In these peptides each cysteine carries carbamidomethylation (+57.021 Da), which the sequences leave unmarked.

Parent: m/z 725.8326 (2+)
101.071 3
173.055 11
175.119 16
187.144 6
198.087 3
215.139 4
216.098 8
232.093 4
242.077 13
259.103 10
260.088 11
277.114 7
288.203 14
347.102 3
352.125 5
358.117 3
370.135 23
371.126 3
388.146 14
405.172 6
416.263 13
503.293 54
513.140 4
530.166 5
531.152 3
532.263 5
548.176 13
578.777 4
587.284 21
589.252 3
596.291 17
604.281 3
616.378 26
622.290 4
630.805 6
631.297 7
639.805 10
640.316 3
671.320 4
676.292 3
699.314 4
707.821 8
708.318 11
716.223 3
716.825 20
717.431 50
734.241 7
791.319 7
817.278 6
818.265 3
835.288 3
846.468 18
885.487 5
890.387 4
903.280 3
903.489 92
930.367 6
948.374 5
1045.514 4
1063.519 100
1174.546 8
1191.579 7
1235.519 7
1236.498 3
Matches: {"DGSQCGETLSQIR": "secure, 99%"}
Modifications: only the fixed ones
Chemical formula: C56H95N19O24S
Calculated monoisotopic mass: 1449.6518 Da
Precursor mass error: -0.8 ppm
Share of listed intensity explained: 85%
Order not fixed by the main ion series: D1-G2
Peak assignments:
175.119  y1
288.203  y2
416.263  y3
503.293  y4
616.378  y5
717.431  y6
846.468  y7
903.489  y8
1063.519  y9
532.263  y9 2+
1191.579  y10
596.291  y10 2+
639.805  y11 2+
173.055  b2
260.088  b3
388.146  b4
548.176  b5
734.241  b7
835.288  b8
948.374  b9
1045.514  y9-H2O
1174.546  y10-NH3
587.284  y10-H2O 2+
630.805  y11-H2O 2+
631.297  y11-NH3 2+
242.077  b3-H2O
370.135  b4-H2O
530.166  b5-H2O
531.152  b5-NH3
817.278  b8-H2O
818.265  b8-NH3
930.367  b9-H2O
232.093  a3
716.825  precursor-H2O 2+
187.144  int. TL-CO
198.087  int. SQ-H2O
215.139  int. TL
216.098  int. SQ
347.102  int. CGE
101.071  Q immonium

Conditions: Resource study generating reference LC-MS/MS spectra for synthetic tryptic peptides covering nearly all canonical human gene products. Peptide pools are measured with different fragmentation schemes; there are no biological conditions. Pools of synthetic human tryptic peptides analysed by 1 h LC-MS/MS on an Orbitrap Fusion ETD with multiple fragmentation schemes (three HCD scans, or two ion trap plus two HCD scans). Experimental condition: run type: standard. Peptides were fragmented with HCD. Source: synthetic peptides.